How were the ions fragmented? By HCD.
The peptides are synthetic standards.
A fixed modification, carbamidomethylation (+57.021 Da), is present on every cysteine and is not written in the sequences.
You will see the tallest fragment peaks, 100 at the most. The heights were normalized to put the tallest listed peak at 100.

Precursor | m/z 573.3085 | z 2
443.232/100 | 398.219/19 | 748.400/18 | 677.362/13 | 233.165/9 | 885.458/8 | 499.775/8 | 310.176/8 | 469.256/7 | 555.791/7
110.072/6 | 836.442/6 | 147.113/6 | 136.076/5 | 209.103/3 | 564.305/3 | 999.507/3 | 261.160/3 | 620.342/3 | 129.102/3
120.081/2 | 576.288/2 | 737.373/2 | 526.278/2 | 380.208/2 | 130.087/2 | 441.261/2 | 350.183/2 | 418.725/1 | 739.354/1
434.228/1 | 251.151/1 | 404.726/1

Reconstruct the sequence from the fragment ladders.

The 2+ precursor ion, m/z 573.3085, has neutral mass 1144.602 Da.

y fragments, read from the C-terminus, starting with one water and one proton (19.018):
y1 147.113: +128.095 = K
y2 310.176: +163.063 = Y
y? 620.342: +310.166 = a gap, left open
y? 677.362: +57.020 = G
y? 748.400: +71.038 = A
y? 885.458: +137.058 = H
The gap from the last y ion to the whole peptide (MH+) is 260.15, which corresponds to a gap that fits F + L/I (order open)

b series | from N-terminus | start H+ (1.007):
b2 261.160: +260.153 = a gap that fits F + L/I (order open)
b3 398.219: +137.059 = H
b4 469.256: +71.037 = A
b5 526.278: +57.022 = G
b7 737.373: +211.095 = a gap that fits N + P (order open)
b8 836.442: +99.069 = V
b9 999.507: +163.065 = Y
Interval from the last b ion to the full peptide (MH+ less H2O): 128.09 = K

Sequence with mass gaps: {260.153}HAG{211.095}VYK.

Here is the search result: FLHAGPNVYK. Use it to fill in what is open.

260.153 = FL (calculated 260.152)
211.095 = PN (calculated 211.096)
The whole peptide comes to 1144.603 Da, against 1144.602 measured.

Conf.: 0.99
Labelled peaks: H immonium at 110.072, F immonium at 120.081, y1-H2O at 129.102, y1-NH3 at 130.087, Y immonium at 136.076, y1 at 147.113, internal HA at 209.103, a2 at 233.165, internal LH at 251.151, b2 at 261.160, y2 at 310.176, b3-H2O at 380.208, b3 at 398.219, b8++ at 418.725, a4 at 441.261, y8++ at 443.232, b4 at 469.256, y9++ at 499.775, b5 at 526.278, parent-H2O++ at 564.305, y5 at 620.342, y6 at 677.362, b7 at 737.373, y7 at 748.400, b8 at 836.442, y8 at 885.458, b9 at 999.507